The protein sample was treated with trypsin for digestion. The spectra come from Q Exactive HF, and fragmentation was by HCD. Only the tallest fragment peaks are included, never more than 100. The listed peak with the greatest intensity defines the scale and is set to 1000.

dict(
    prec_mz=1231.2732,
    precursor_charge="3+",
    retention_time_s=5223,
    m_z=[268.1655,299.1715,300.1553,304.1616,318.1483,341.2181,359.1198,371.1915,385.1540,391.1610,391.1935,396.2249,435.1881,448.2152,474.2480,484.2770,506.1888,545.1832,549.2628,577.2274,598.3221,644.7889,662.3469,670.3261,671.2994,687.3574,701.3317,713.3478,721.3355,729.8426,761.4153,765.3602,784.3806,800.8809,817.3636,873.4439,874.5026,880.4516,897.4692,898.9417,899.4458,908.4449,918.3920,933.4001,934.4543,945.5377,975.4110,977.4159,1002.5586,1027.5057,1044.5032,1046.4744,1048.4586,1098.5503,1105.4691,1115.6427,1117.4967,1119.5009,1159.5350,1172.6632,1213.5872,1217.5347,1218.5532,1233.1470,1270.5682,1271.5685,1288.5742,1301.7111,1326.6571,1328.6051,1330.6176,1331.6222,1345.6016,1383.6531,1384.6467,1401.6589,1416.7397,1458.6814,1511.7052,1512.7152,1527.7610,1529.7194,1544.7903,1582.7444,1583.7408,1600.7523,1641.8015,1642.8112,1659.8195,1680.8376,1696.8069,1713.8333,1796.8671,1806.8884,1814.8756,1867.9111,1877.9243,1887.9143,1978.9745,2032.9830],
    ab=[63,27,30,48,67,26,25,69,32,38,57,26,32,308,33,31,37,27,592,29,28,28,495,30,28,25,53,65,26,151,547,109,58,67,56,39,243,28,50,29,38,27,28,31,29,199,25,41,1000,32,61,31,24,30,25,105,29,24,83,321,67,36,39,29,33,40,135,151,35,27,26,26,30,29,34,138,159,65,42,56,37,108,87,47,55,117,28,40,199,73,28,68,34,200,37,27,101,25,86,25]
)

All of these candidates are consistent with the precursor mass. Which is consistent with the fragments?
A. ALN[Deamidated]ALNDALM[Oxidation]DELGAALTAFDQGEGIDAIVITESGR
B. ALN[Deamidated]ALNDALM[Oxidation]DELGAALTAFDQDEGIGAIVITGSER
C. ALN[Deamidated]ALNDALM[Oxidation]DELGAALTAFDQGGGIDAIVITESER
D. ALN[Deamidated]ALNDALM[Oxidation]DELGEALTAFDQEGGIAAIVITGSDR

Final answer: B, ALN[Deamidated]ALNDALM[Oxidation]DELGAALTAFDQDEGIGAIVITGSER. b and y ion matches: 30 for A, 35 for B, 26 for C and 16 for D.

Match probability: 0.95
Fragment annotation: 1002.5586: y10; 549.2628: y5; 761.4153: y7; 662.3469: y6; 1172.6632: y12; 448.2152: y4; 874.5026: y8; 1806.8884: y17; 1659.8195: y16; 945.5377: y9; 1416.7397: y14; 1301.7111: y13; 1401.6589: b13; 1288.5742: b12; 1600.7523: b16; 1529.7194: b15; 1115.6427: y11; 1877.9243: y18; 1544.7903: y15; 1978.9745: y19; 1159.5350: b11; 371.1915: b4; 1713.8333: b17; 713.3478: b7; 1458.6814: b14; 1044.5032: b10; 784.3806: b8; 391.1935: y3; 1512.7152: b15-H2O M+1; 1583.7408: b16-H2O M+1; 897.4692: b9; 304.1616: y2; 1582.7444: b16-H2O; 1511.7052: b15-H2O; 1642.8112: y16-H2O M+1; 1271.5685: b12-H2O M+1; 391.1610: FDQ internal; 1814.8756: b18; 1527.7610: y15-NH3; 506.1888: FDQD internal; 1384.6467: b13-H2O M+1; 1796.8671: b18-H2O; 1270.5682: b12-H2O; 435.1881: TAFD internal; 484.2770: b5; 300.1553: b3; 1383.6531: b13-H2O; 1641.8015: y16-H2O; 598.3221: b6; 1867.9111: b19-H2O; 299.1715: ALN internal; 341.2181: GAIV internal; 359.1198: DQD internal; 2032.9830: b20